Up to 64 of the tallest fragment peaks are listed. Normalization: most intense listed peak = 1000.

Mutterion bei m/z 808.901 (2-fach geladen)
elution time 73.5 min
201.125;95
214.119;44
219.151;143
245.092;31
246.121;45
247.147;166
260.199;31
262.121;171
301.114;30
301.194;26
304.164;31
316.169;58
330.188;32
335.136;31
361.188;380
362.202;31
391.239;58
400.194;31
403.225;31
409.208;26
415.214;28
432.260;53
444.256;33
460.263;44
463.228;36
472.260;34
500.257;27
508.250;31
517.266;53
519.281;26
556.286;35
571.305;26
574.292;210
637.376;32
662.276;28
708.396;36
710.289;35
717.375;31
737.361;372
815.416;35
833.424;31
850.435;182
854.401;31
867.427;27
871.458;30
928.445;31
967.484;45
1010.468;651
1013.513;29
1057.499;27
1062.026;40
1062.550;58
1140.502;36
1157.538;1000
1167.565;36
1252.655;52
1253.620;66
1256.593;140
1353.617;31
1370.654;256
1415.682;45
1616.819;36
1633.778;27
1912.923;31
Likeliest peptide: VFNVFC[+57.0215]LYGNVER 0.99
Calculated monoisotopic mass: 1615.7817 Da
Matched intensity: 70%
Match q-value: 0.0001
Measured neutral mass: 1615.787 Da
Labelled peaks:
| m/z | ion |
|---|---|
| 214.119 | internal NV |
| 219.151 | a2 |
| 247.147 | b2 |
| 304.164 | y2 |
| 335.136 | internal YGN |
| 361.188 | b3 |
| 403.225 | y3 |
| 432.260 | a4 |
| 460.263 | b4 |
| 517.266 | y4 |
| 556.286 | y5-H2O |
| 574.292 | y5 |
| 737.361 | y6 |
| 833.424 | y7-NH3 |
| 850.435 | y7 |
| 1010.468 | y8 |
| 1140.502 | y9-NH3 |
| 1157.538 | y9 |
| 1256.593 | y10 |
| 1353.617 | y11-NH3 |
| 1370.654 | y11 |

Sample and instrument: The sample comes from Oncorhynchus mykiss. Sample details: material: posterior intestinal mucosa; treatment: mock exposure (sterile tryptic soya broth); time: 3 days post exposure; extract: FASP tryptic digest. For digestion, trypsin was used. The instrument was TripleTOF 5600.